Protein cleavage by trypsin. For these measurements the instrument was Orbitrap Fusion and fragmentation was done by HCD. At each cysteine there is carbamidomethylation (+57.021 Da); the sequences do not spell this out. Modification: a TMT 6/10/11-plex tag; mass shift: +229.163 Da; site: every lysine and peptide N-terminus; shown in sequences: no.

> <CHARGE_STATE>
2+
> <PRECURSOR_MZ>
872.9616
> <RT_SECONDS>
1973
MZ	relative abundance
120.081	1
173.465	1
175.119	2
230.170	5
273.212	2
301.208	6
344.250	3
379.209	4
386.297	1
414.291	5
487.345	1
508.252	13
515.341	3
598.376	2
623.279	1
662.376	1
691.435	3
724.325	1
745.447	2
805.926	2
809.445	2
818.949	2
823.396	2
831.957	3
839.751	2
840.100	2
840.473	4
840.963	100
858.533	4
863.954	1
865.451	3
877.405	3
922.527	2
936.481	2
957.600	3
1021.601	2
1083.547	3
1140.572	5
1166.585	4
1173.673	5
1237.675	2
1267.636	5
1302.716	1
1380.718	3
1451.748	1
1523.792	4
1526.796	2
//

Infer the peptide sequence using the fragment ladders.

For the precursor at m/z 872.9616 in charge state 2+, the neutral mass is 1743.909 Da.

The y series goes from the C-terminus, and its starting value is water plus a proton (19.018):
y1 175.119: +156.101 = R
y3 379.209: +204.090 = possibly F + G (order not shown)
y4 508.252: +129.043 = E
y5 623.279: +115.027 = D
y6 724.325: +101.046 = T
y7 823.396: +99.071 = V
y8 936.481: +113.085 = L/I
y9 1083.547: +147.066 = F
Between the last y ion and the whole peptide (MH+): 661.37 = a stretch that the mass alone does not identify

Stepping through the b ions from the N-terminus, beginning from a proton (1.007):
b1 301.208: +300.201 = A with the terminal +229.16
b2 414.291: +113.083 = L/I
b3 515.341: +101.050 = T
b4 662.376: +147.035 = M(+15.99)
b5 809.445: +147.069 = F
b6 922.527: +113.082 = L/I
b7 1021.601: +99.074 = V
b9 1237.675: +216.074 = possibly D + T, or E + S (order not shown)

Together the steps give ALTM(ox)FLVTDE<204.090>R, with each open stretch written as its mass. Any L could be I.

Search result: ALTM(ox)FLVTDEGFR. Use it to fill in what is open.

GF weighs 204.090, for the gap of 204.090.
Total: 1743.907 Da calculated, 1743.909 Da from the precursor.

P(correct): 0.99
Peak annotations:
m/z 120.081: imm F
m/z 175.119: y1
m/z 230.170: whole tag
m/z 273.212: a1
m/z 301.208: b1
m/z 379.209: y3
m/z 386.297: a2
m/z 414.291: b2
m/z 487.345: a3
m/z 508.252: y4
m/z 515.341: b3
m/z 598.376: b4-CH4SO
m/z 623.279: y5
m/z 662.376: b4
m/z 724.325: y6
m/z 745.447: b5-CH4SO
m/z 809.445: b5
m/z 823.396: y7
m/z 840.963: prec-CH4SO 2+
m/z 858.533: b6-CH4SO
m/z 863.954: prec-H2O 2+
m/z 922.527: b6
m/z 936.481: y8
m/z 957.600: b7-CH4SO
m/z 1021.601: b7
m/z 1083.547: y9
m/z 1166.585: y10-CH4SO
m/z 1173.673: b9-CH4SO
m/z 1237.675: b9
m/z 1267.636: y11-CH4SO
m/z 1302.716: b10-CH4SO
m/z 1380.718: y12-CH4SO